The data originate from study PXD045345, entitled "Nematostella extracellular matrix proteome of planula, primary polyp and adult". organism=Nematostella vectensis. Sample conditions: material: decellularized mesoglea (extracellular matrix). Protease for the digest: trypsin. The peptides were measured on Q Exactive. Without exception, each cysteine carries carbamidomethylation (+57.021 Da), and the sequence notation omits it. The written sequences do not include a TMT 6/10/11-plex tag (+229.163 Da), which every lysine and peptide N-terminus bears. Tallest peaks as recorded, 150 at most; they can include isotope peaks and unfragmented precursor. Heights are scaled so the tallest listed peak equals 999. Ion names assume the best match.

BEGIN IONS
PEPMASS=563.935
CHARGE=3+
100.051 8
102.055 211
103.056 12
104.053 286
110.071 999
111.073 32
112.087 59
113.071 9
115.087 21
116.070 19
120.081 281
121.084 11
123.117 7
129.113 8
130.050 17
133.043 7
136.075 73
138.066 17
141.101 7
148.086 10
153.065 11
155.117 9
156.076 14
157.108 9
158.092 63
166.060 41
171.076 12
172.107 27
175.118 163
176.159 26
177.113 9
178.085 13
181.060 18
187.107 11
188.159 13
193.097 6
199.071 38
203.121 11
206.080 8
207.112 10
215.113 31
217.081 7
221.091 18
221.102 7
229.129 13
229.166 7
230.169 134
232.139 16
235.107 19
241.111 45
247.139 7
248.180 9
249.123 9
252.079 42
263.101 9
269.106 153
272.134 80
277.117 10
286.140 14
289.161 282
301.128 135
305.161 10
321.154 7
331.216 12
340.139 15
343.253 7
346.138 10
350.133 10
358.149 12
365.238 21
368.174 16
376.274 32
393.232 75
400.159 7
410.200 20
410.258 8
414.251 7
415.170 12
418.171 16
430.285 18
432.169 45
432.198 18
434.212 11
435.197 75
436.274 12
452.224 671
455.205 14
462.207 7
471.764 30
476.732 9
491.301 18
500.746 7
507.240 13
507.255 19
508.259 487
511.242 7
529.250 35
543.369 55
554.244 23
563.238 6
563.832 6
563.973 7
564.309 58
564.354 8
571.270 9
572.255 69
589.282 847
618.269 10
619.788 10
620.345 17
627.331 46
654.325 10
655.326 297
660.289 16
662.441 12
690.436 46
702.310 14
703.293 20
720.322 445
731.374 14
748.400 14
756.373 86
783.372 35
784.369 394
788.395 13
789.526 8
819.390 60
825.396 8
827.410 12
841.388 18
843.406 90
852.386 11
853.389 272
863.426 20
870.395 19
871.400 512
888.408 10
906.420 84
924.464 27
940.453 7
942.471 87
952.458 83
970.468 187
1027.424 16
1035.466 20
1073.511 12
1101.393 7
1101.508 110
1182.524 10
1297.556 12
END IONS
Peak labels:
110.071,immonium H
589.282,y5
452.224,y4
871.400,b5
508.259,b2
720.322,y6
784.369,b4
655.326,b3
104.053,immonium M
289.161,y3
120.081,immonium F
853.389,b5-H2O
102.055,immonium E
970.468,b6
175.118,y1
269.106,int(MH)
301.128,int(HY)
230.169,tag ion
1101.508,b7
843.406,a5
942.471,a6
756.373,a4
906.420,y8
952.458,b6-H2O
272.134,y3-NH3
393.232,b1
435.197,y4-NH3
136.075,immonium Y
572.255,y5-NH3
158.092,y1-NH3
819.390,y7
112.087,immonium R-NH3
627.331,a3
432.169,int(MHY)
241.111,int(MH-CO)
199.071,int(ES-H2O)
111.073,immonium H 13C
215.113,y2-NH3
365.238,a1
410.200,y7++
1035.466,y9
703.293,y6-NH3
235.107,int(DF-CO)
221.091,int(YG)
368.174,int(VMH)
232.139,y2
455.205,int(SVMH)
1073.511,a7
358.149,int(HYG)
415.170,int(HYGG)
1297.556,y11
187.107,int(SV)
121.084,immonium F 13C
434.212,y4-H2O
619.788,b8++
277.117,int(FE)
888.408,y8-H2O
1182.524,y10
263.101,int(DF)
157.108,y1-H2O
249.123,int(FE-CO)
129.113,immonium R
217.081,int(ES)
193.097,int(YG-CO)
Hits:
* YDFESVMHYGGR (high, 99%)
Modified residues: only the fixed ones; Molecular formula: C73[13C]4H109N18[15N]O22S; Monoisotopic mass: 1688.7820 Da; Matched intensity: 87%; Backbone bonds with an ion: 11 of 11; From protein: Metalloendopeptidase (NEMVEDRAFT_v1g124608, A7SNB7); Organism: Nematostella vectensis; Neutral mass: 1688.783 Da; Specificity: one end was not made by the enzyme; Order taken from the database: none